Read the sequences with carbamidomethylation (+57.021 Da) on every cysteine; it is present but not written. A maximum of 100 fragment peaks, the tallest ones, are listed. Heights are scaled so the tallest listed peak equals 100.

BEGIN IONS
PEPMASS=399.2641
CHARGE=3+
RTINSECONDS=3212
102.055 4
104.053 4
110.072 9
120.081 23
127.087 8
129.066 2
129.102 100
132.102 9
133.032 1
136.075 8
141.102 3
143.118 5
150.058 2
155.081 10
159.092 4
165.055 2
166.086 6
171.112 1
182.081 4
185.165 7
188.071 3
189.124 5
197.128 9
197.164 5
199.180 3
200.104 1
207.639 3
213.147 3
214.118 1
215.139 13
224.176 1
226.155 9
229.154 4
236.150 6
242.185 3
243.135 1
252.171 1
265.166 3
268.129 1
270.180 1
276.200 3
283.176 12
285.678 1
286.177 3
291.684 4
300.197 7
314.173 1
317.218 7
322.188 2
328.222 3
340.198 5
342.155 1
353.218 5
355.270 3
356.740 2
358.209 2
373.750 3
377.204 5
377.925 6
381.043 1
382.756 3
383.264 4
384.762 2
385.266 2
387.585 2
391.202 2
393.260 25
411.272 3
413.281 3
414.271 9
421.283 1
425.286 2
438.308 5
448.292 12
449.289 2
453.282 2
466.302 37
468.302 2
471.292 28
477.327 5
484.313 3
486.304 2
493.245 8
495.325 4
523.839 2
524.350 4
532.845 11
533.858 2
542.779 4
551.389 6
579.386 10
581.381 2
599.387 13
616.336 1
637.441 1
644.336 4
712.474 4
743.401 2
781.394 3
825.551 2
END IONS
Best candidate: EIKLIKGPKGL - 0.99
Mods: none
Chemical formula: C56H102N14O14
Theoretical neutral mass: 1194.7700 Da
Precursor mass error: +0.4 ppm
Share of listed intensity explained: 41%
Cleavages seen: 9 of 10
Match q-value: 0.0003
Observed mass: 1194.770 Da
Peptide ends: one end was not made by the enzyme
Residues the ladder does not order: E1-I2
Fragment ions:
m/z 102.055: a1
m/z 132.102: y1
m/z 171.112: y2-H2O
m/z 189.124: y2
m/z 207.639: y4++
m/z 215.139: a2
m/z 236.150: y5++
m/z 243.135: b2
m/z 283.176: int KGP
m/z 291.684: y6-NH3++
m/z 300.197: y6++
m/z 317.218: y3
m/z 340.198: int GPKG
m/z 353.218: b3-H2O
m/z 355.270: int IKL
m/z 356.740: y7++
m/z 382.756: b7-H2O++
m/z 393.260: parent-H2O+++
m/z 411.272: int KGPK
m/z 413.281: y8++
m/z 414.271: y4
m/z 466.302: b4-H2O
m/z 471.292: y5
m/z 477.327: y9++
m/z 484.313: b4
m/z 495.325: b9-H2O++
m/z 523.839: b10-H2O++
m/z 532.845: b10++
m/z 579.386: b5-H2O
m/z 599.387: y6
m/z 712.474: y7
m/z 825.551: y8

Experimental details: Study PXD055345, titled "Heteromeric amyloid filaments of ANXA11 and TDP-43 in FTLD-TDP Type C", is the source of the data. Organism(s): Homo sapiens. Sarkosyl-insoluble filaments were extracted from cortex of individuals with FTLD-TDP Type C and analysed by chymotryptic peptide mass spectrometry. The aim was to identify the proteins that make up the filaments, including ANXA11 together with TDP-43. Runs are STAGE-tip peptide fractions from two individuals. Sample conditions: material: prefrontal cortex, sarkosyl-insoluble filament extract; clinical group: FTLD-TDP type C; extract: sarkosyl-insoluble, chymotrypsin digest; fraction: 1. Digest: chymotrypsin. Tandem mass spectra were obtained on Q Exactive Plus by means of HCD fragmentation.